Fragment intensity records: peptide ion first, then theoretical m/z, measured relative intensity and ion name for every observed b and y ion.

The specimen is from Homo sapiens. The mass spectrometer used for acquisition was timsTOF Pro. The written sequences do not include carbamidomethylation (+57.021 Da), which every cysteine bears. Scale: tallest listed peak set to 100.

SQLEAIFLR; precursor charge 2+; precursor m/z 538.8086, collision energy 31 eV
216.0979	27	b2
288.2030	11	y2
329.1819	16	b3
435.2714	65	y3
548.3555	33	y4
619.3926	98	y5
748.4352	72	y6
861.5193	100	y7

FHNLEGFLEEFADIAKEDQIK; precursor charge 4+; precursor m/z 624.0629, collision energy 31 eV
285.1346	24	b2
388.2554	12	y3
399.1775	48	b3
423.2007	35	b7^2
472.7742	39	y8^2
503.2824	23	y4
512.2616	32	b4
530.2877	40	y9^2
544.2640	5	b9^2
565.8062	65	y10^2
632.3250	13	y5
639.3405	100	y11^2
641.3042	28	b5
682.3195	27	b11^2
698.3256	66	b6
703.8618	37	y12^2
760.4199	28	y6
768.3831	75	y13^2
824.9250	28	y14^2
831.4570	37	y7
845.3940	37	b7
898.4593	6	y15^2
944.5411	28	y8
958.4781	6	b8
991.4913	24	y17^2
1059.5681	25	y9
1087.5208	6	b9

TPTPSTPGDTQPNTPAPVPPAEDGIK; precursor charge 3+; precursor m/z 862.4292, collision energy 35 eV
397.2082	22	b4
413.7189	71	y8^2
511.7795	96	y10^2
547.2980	59	y11^2
561.2878	48	y5
585.2878	100	b6
595.8244	68	y12^2
632.3250	43	y6
646.3483	41	y13^2
729.3777	48	y7
739.3621	47	b8
751.8961	60	y15^2
815.9254	39	y16^2
826.4305	44	y8
854.3890	36	b9
925.4989	56	y9
955.4367	30	b10
1000.9998	46	y20^2
1022.5517	89	y10
1083.4952	46	b11
1093.5887	22	y11
1095.0397	45	y22^2
1180.5481	11	b12
1190.6416	79	y12
1294.5909	39	b13
1395.6387	10	b14
1563.7285	33	b16

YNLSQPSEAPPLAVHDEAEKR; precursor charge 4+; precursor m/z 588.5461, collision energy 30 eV
278.1135	45	b2
303.2139	19	y2
374.1852	39	y6^2
391.1976	27	b3
432.2565	33	y3
442.7147	24	y7^2
478.2296	16	b4
492.2489	35	y8^2
503.2936	28	y4
527.7675	31	y9^2
584.3094	58	y10^2
606.2882	30	b5
632.3362	49	y5
632.8359	100	y11^2
681.3622	98	y12^2
703.3409	5	b6
716.8808	29	y13^2
747.3632	24	y6
781.4021	30	y14^2
790.3730	14	b7
824.9181	35	y15^2
873.4445	28	y16^2
884.4221	38	y7
983.4905	24	y8
1054.5276	7	y9
1167.6117	19	y10
1264.6644	10	y11
1361.7172	17	y12
1432.7543	13	y13